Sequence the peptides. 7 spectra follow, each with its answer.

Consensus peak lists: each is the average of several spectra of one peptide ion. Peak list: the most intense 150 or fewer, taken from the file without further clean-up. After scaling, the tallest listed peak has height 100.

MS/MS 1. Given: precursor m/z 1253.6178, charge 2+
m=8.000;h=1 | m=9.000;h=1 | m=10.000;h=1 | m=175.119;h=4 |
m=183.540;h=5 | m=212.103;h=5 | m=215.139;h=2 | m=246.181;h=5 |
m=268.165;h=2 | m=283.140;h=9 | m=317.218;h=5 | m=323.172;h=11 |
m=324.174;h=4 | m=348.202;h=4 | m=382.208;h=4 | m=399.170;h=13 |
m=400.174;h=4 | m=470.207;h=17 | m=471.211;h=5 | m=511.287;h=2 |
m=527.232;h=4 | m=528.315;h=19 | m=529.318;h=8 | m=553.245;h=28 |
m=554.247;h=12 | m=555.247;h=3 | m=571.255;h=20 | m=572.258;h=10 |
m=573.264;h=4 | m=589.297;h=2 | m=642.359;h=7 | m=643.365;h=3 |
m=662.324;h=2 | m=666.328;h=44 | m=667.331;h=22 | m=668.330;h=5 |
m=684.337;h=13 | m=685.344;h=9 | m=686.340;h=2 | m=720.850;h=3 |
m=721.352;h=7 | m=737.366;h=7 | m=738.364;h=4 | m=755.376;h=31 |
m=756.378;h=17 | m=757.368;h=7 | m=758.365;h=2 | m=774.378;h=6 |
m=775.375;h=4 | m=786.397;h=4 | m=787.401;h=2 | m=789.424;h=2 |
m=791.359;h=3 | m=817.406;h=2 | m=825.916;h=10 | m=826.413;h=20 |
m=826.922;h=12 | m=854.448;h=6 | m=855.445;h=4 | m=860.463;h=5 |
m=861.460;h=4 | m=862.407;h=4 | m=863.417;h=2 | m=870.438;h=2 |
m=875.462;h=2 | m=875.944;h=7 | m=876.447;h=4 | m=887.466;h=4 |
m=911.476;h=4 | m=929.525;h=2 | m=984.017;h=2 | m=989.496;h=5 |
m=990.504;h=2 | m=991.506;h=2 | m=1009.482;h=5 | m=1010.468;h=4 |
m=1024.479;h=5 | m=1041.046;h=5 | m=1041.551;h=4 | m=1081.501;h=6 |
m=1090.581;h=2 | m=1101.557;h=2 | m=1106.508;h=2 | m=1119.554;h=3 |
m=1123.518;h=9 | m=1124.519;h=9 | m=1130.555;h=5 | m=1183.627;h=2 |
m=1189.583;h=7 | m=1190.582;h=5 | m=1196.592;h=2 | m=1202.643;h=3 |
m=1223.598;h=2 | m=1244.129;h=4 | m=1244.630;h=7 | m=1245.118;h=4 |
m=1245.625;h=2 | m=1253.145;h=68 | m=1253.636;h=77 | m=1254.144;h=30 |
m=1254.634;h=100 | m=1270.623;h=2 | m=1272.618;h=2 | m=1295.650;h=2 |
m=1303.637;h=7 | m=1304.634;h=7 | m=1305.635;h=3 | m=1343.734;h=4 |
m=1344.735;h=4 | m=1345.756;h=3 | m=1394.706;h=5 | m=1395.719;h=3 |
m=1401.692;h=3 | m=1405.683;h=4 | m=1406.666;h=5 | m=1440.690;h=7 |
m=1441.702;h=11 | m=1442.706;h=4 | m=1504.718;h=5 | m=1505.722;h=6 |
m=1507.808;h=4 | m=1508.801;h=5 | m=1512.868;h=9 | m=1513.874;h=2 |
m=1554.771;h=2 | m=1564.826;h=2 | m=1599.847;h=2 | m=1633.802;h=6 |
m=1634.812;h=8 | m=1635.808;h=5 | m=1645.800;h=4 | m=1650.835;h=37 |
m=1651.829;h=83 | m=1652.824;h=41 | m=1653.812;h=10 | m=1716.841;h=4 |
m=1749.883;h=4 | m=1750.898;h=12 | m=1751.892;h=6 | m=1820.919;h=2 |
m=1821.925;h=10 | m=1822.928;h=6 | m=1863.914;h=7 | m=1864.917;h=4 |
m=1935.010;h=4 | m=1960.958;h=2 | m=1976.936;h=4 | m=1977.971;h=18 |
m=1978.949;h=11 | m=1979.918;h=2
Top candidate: Q[Gln->pyro-Glu]VGMATLAVPIHN[Deamidated]AEEAFN[Deamidated]PNAVK (confident, 98%)
Calculated monoisotopic mass: 2505.2210 Da
Protein: 3-deoxy-manno-octulosonate cytidylyltransferase (kdsB, P04951)
Location: 120-143
Peak labels:
246.181: y2+
268.165: internal AVP
283.140: internal PNA
317.218: y3+
348.202: internal PIH
382.208: internal PNAV
399.170: b4+
400.174: b4+ iso1
470.207: b5+
471.211: b5+ iso1
511.287: y5-NH3+
528.315: y5+
529.318: y5+ iso1
553.245: b6-H2O+
554.247: b6-H2O+ iso1
555.247: b6-H2O+ iso2
571.255: b6+
572.258: b6+ iso1
573.264: b6+ iso2
666.328: b7-H2O+
667.331: b7-H2O+ iso1
668.330: b7-H2O+ iso2
684.337: b7+
685.344: b7+ iso1
686.340: b7+ iso2
737.366: b8-H2O+
738.364: b8-H2O+ iso1
755.376: b8+
756.378: b8+ iso1
854.448: b9+
855.445: b9+ iso1
1119.554: y10+
1183.627: b12-H2O+
1189.583: y23-NH3++
1244.630: precursor-H2O++
1245.118: precursor-H2O++ iso1
1245.625: precursor-H2O++ iso2
1253.636: precursor++
1254.144: precursor++ iso1
1634.812: y15-H2O+
1635.808: y15-H2O+ iso1
1645.800: b16+
1716.841: b17+
1863.914: b18+
1864.917: b18+ iso1
1978.949: b19+

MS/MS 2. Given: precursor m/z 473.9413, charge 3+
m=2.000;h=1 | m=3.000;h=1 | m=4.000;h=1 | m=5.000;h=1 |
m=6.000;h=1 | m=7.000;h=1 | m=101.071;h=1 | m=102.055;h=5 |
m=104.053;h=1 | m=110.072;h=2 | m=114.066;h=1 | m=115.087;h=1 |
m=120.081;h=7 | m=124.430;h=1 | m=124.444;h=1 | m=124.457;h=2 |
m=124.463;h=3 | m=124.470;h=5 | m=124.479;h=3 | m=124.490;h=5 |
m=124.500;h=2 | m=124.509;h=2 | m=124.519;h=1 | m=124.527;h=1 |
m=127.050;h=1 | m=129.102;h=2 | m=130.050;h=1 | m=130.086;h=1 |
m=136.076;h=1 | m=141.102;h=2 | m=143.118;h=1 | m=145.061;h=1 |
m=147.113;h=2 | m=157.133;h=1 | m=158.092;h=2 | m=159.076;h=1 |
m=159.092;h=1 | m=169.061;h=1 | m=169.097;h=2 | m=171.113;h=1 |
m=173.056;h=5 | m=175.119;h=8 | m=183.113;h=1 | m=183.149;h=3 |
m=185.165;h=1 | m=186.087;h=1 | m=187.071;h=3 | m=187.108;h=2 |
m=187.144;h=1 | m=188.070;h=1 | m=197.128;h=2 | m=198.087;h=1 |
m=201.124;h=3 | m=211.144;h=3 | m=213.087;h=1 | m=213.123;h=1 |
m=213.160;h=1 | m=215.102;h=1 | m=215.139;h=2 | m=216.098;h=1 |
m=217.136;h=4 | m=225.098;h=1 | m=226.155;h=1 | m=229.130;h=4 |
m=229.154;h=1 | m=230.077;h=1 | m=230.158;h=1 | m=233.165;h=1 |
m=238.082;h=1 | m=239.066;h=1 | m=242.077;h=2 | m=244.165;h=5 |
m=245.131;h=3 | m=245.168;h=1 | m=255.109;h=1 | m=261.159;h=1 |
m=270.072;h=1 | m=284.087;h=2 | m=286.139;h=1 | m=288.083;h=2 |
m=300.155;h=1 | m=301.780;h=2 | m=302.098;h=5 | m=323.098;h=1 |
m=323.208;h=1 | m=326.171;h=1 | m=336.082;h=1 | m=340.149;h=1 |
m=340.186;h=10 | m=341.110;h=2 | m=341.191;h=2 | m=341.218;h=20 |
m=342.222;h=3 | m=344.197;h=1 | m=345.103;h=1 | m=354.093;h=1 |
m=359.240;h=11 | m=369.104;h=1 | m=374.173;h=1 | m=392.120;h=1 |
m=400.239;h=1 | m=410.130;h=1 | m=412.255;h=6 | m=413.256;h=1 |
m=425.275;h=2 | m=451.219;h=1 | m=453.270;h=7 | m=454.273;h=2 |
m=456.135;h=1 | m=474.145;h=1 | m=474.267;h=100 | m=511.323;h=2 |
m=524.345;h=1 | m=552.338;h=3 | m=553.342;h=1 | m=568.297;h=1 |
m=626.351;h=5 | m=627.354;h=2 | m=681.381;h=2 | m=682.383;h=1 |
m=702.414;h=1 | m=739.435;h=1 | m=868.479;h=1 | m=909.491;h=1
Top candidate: PLEIVEIDVAPPK (confident, 99%)
Calculated monoisotopic mass: 1418.8021 Da
Protein: S-(hydroxymethyl)glutathione dehydrogenase (frmA, P25437)
Location: 14-26
Peak labels:
102.055: Imm-E
129.102: y1-H2O+
130.086: y1-NH3+
147.113: y1+
171.113: y3++
183.149: a2+
211.144: b2+
226.155: y2-H2O+
244.165: y2+
245.168: y2+ iso1
286.139: internal DVA
323.208: y3-H2O+
340.186: b3+
341.191: b3+ iso1
341.218: y3+
342.222: y3+ iso1
412.255: y4+
413.256: y4+ iso1
425.275: a4+
453.270: b4+
454.273: b4+ iso1
511.323: y5+
524.345: a5+
552.338: b5+
553.342: b5+ iso1
626.351: y6+
627.354: y6+ iso1
681.381: b6+
682.383: b6+ iso1
739.435: y7+
868.479: y8+
909.491: b8+

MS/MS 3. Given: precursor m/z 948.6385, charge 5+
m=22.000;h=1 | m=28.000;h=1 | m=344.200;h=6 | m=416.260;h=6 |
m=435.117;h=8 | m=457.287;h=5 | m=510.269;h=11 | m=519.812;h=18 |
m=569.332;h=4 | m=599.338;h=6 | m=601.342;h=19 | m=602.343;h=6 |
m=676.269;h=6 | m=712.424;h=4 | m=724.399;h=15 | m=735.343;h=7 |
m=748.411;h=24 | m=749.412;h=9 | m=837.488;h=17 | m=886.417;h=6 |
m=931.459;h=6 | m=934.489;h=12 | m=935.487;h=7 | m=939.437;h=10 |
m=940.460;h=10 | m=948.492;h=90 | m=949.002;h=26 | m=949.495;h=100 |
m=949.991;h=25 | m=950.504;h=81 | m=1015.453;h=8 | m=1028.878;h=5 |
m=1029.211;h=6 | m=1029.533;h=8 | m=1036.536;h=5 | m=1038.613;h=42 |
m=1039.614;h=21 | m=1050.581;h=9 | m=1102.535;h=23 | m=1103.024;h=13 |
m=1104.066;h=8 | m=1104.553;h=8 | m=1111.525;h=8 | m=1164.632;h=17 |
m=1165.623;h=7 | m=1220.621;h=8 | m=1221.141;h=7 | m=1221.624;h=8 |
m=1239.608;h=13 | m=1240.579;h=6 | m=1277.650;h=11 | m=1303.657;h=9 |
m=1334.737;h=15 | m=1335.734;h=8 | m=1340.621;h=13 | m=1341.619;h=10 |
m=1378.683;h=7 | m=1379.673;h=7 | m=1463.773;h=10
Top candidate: Q[Gln->pyro-Glu]PEHSNPLEC[Carbamidomethyl]DTLC[Carbamidomethyl]FM[Oxidation]GTTVVSGTAQAM[Oxidation]VIATGANTWFGQLAGR (probable, 90%)
Calculated monoisotopic mass: 4738.1560 Da
Protein: Magnesium-transporting ATPase, P-type 1 (mgtA, P0ABB8)
Location: 227-270
Peak labels:
416.260: y4+
601.342: y6+
602.343: y6+ iso1
676.269: b6+
748.411: y7+
749.412: y7+ iso1
886.417: b8+
931.459: y18-H2O++
934.489: y8+
935.487: y8+ iso1
1015.453: b9+
1220.621: y11+
1221.624: y11+ iso1
1277.650: y12+
1303.657: y26-NH3++
1378.683: y13+
1379.673: y13+ iso1

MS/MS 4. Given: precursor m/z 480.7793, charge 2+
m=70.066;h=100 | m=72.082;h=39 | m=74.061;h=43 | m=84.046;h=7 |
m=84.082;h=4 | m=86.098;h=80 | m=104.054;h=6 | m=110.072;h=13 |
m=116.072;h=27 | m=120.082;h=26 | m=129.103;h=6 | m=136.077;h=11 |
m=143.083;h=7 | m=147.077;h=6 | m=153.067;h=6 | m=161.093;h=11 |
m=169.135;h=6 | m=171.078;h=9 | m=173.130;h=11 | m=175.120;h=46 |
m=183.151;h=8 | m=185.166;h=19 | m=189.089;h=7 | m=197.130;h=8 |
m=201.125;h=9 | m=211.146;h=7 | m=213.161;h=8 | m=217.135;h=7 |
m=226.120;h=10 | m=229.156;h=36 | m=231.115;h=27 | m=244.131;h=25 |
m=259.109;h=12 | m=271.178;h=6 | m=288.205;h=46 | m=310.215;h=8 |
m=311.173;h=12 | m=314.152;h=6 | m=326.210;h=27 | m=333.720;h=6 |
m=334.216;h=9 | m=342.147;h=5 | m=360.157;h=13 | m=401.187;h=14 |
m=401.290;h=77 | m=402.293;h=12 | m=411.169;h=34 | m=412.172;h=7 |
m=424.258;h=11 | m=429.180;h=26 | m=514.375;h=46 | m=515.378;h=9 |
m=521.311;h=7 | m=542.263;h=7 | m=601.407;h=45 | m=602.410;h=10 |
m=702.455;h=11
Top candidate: Q[Gln->pyro-Glu]FTSLLLR (confident, 99%)
Calculated monoisotopic mass: 959.5440 Da
Protein: Uncharacterized protein YfeC (yfeC, P0AD37)
Location: 91-98
Peak labels:
74.061: Imm-T
84.046: a1+
86.098: Imm-L/I
120.082: Imm-F
161.093: internal TS-CO
171.078: internal TS-H2O
173.130: internal SL-CO
175.120: y1+
189.089: internal TS
201.125: internal SL
231.115: a2+
259.109: b2+
271.178: y2-NH3+
288.205: y2+
342.147: b3-H2O+
360.157: b3+
401.290: y3+
402.293: y3+ iso1
429.180: b4-H2O+
514.375: y4+
515.378: y4+ iso1
542.263: b5-H2O+
601.407: y5+
602.410: y5+ iso1
702.455: y6+

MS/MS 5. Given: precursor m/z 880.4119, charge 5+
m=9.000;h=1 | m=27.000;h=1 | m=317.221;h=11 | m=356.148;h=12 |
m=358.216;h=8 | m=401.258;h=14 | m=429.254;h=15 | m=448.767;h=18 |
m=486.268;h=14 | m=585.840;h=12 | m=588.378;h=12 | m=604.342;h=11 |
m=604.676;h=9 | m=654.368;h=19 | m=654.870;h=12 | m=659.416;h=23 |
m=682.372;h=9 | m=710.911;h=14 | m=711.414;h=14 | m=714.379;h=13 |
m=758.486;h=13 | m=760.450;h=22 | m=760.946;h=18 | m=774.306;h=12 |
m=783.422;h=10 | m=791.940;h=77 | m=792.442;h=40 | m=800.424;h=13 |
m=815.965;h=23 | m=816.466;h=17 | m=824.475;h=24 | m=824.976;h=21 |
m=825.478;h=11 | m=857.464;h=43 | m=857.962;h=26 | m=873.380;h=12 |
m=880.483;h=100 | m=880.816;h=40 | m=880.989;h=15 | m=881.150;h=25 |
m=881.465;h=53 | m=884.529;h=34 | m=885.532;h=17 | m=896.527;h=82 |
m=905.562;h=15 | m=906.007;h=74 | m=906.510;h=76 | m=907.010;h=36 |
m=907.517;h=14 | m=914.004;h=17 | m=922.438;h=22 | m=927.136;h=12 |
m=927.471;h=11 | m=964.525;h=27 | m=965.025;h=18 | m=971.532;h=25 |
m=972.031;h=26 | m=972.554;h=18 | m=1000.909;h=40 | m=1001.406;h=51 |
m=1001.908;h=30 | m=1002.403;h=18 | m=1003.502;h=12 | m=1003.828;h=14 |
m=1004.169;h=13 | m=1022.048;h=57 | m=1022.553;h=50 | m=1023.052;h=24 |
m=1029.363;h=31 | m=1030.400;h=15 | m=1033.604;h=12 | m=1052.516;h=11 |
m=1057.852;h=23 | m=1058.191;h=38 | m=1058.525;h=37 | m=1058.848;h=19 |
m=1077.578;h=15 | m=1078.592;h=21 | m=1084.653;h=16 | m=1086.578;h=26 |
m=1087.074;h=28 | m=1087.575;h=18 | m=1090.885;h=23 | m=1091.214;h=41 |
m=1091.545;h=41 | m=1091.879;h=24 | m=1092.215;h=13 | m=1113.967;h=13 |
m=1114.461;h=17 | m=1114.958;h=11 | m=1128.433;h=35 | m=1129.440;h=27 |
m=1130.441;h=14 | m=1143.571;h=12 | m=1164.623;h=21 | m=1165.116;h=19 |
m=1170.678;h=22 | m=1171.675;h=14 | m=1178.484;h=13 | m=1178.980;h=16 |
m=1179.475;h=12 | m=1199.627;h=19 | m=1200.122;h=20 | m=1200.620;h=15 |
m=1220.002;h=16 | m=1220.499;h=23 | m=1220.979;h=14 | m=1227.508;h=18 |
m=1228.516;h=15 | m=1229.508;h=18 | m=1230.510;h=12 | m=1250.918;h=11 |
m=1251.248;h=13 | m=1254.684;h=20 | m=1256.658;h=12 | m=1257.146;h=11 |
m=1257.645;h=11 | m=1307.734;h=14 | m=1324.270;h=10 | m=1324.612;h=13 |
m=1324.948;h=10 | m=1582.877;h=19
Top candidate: PLFGYC[Carbamidomethyl]C[Carbamidomethyl]SGVVYTEHDN[Deamidated]PEETMYQVLHHQFVASALAVK (probable, 90%)
Calculated monoisotopic mass: 4397.0232 Da
Peak labels:
317.221: y3+
356.148: internal PEE
358.216: b3+
585.840: y11++
588.378: y6+
604.342: y16+++
604.676: y16+++ iso1
654.368: y12++
654.870: y12++ iso1
659.416: y7+
710.911: y13++
711.414: y13++ iso1
758.486: y8+
760.450: y14++
760.946: y14++ iso1
815.965: y15-NH3++
816.466: y15-NH3++ iso1
824.475: y15++
824.976: y15++ iso1
825.478: y15++ iso2
905.562: y9+
906.007: y16++
906.510: y16++ iso1
907.010: y16++ iso2
907.517: y16++ iso3
971.532: y17++
972.031: y17++ iso1
1000.909: b17++
1001.406: b17++ iso1
1001.908: b17++ iso2
1002.403: b17++ iso3
1022.048: y18++
1022.553: y18++ iso1
1023.052: y18++ iso2
1033.604: y10+
1077.578: y19-H2O++
1086.578: y19++
1087.074: y19++ iso1
1087.575: y19++ iso2
1113.967: b19++
1114.461: b19++ iso1
1114.958: b19++ iso2
1170.678: y11+
1171.675: y11+ iso1
1178.484: b20++
1178.980: b20++ iso1
1179.475: b20++ iso2
1199.627: y21++
1200.122: y21++ iso1
1200.620: y21++ iso2
1220.002: b21-H2O++
1220.499: b21-H2O++ iso1
1307.734: y12+

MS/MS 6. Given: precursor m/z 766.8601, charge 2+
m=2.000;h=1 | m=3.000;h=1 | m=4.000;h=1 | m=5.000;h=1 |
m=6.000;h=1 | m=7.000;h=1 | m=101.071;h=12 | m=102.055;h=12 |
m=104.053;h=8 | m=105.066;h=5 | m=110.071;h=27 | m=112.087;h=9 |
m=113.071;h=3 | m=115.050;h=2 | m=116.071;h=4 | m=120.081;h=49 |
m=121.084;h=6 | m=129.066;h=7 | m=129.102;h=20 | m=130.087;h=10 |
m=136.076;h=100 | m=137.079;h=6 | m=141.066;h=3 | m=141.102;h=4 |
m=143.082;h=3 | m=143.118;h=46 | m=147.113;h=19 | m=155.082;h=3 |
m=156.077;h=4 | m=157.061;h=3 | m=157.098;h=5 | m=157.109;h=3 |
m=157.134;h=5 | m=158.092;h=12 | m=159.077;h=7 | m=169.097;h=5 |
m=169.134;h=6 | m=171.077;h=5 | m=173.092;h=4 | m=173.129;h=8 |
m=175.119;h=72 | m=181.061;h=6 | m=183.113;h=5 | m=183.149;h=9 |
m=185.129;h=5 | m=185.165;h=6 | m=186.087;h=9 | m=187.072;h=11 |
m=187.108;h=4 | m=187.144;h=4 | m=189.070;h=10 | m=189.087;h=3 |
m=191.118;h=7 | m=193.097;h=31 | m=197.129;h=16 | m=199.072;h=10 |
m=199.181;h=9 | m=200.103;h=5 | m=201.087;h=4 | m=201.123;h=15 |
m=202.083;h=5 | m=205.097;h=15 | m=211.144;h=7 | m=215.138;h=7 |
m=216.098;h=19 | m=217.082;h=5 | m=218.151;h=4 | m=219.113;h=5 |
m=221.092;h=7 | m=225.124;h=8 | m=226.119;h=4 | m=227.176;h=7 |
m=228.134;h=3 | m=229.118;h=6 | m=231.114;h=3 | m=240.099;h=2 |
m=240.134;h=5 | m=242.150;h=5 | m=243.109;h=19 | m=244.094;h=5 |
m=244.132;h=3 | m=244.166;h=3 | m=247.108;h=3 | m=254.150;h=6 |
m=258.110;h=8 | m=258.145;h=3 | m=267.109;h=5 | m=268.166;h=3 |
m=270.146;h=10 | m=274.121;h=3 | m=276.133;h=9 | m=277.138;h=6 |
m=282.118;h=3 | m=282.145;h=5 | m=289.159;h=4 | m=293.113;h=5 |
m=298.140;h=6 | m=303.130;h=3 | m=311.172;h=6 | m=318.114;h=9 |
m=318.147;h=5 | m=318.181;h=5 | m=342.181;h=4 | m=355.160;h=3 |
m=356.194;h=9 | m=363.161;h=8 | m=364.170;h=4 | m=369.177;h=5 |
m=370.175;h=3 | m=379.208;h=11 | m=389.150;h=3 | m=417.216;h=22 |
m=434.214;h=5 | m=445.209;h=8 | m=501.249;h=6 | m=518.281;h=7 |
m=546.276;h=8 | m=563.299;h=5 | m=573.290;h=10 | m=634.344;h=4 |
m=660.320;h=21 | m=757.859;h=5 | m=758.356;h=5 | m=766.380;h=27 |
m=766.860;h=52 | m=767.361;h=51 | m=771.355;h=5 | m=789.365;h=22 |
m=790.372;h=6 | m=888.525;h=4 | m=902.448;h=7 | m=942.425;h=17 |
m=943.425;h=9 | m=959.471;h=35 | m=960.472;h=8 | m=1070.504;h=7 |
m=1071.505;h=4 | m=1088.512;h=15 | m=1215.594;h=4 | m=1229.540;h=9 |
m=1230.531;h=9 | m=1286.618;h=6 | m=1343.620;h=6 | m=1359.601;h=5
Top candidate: Q[Gln->pyro-Glu]IGYEGLESGHGFR (confident, 99%)
Calculated monoisotopic mass: 1531.7056 Da
Protein: Prophage integrase IntS (intS, P37326)
Location: 314-327
Peak labels:
102.055: Imm-E
110.071: Imm-H
112.087: Imm-R-NH3
120.081: Imm-F
121.084: Imm-F iso1
136.076: Imm-Y
137.079: Imm-Y iso1
157.109: y1-H2O+
158.092: y1-NH3+
159.077: internal EG-CO
175.119: y1+
187.072: internal EG
189.087: internal ES-CO
193.097: internal GY-CO
197.129: a2+
199.072: internal ES-H2O
205.097: internal GF
217.082: internal ES
221.092: internal GY
225.124: b2+
254.150: a3+
282.118: internal SGH
282.145: b3+
293.113: internal YE
379.208: y3+
417.216: a4+
445.209: b4+
573.290: y5+
660.320: y6+
757.859: precursor-H2O++
758.356: precursor-H2O++ iso1
766.860: precursor++
767.361: precursor++ iso1
771.355: y7-H2O+
789.365: y7+
790.372: y7+ iso1
902.448: y8+
942.425: b9-H2O+
943.425: b9-H2O+ iso1
959.471: y9+
960.472: y9+ iso1
1070.504: y10-H2O+
1071.505: y10-H2O+ iso1
1088.512: y10+

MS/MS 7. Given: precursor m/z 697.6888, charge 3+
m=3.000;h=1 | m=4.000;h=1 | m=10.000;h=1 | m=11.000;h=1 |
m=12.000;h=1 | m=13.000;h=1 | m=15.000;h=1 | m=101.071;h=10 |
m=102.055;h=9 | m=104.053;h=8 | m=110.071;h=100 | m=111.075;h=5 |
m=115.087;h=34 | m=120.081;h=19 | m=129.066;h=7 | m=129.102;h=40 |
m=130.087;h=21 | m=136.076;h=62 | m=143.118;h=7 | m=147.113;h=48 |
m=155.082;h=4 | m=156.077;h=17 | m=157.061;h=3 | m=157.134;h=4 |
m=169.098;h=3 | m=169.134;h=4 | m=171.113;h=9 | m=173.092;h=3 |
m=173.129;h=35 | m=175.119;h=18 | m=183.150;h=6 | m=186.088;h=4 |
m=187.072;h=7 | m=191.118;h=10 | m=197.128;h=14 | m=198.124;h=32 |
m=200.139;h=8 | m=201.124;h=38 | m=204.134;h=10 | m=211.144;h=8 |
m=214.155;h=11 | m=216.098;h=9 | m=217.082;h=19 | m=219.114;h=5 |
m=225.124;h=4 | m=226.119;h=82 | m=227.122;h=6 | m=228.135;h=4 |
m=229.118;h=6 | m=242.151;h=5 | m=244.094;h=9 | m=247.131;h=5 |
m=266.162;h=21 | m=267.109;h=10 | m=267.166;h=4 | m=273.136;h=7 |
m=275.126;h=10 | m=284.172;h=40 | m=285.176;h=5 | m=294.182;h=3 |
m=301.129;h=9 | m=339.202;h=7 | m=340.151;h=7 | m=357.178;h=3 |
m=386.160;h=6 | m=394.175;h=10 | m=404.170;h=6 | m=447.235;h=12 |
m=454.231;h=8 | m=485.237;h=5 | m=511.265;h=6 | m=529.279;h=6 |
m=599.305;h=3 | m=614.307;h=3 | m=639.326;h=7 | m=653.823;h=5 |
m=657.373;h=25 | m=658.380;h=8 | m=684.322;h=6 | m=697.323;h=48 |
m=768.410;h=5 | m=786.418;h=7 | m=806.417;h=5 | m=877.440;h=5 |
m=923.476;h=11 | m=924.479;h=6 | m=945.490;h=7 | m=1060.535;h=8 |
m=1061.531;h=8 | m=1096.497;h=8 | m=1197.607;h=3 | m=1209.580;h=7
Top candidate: PQIDANLAAHHHEPLYHK (confident, 99%)
Calculated monoisotopic mass: 2090.0446 Da
Protein: Amino-acid acetyltransferase (argA, P0A6C5)
Location: 67-84
Peak labels:
101.071: Imm-Q
102.055: Imm-E
110.071: Imm-H
111.075: Imm-H iso1
129.102: y1-H2O+
130.087: y1-NH3+
136.076: Imm-Y
147.113: y1+
183.150: internal PL-CO
186.088: internal AN
187.072: internal DA
198.124: a2+
200.139: internal NL-CO
201.124: internal ID-CO
211.144: internal PL
214.155: internal QI-CO
226.119: b2+
227.122: b2+ iso1
228.135: internal NL
229.118: internal ID
242.151: internal QI
247.131: internal HH-CO
266.162: y2-H2O+
267.109: internal HE
267.166: y2-H2O+ iso1
273.136: internal YH-CO
275.126: internal HH
284.172: y2+
285.176: y2+ iso1
301.129: internal YH
339.202: b3+
357.178: internal QID
386.160: internal HHE-H2O
404.170: internal HHE
447.235: y3+
454.231: b4+
511.265: internal PLYH
599.305: y9++
657.373: y5+
658.380: y5+ iso1
768.410: y6-H2O+
786.418: y6+
877.440: b9-NH3+
923.476: y7+
924.479: y7+ iso1
1060.535: y8+
1061.531: y8+ iso1

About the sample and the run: The sample comes from Escherichia coli. Fragmented by HCD.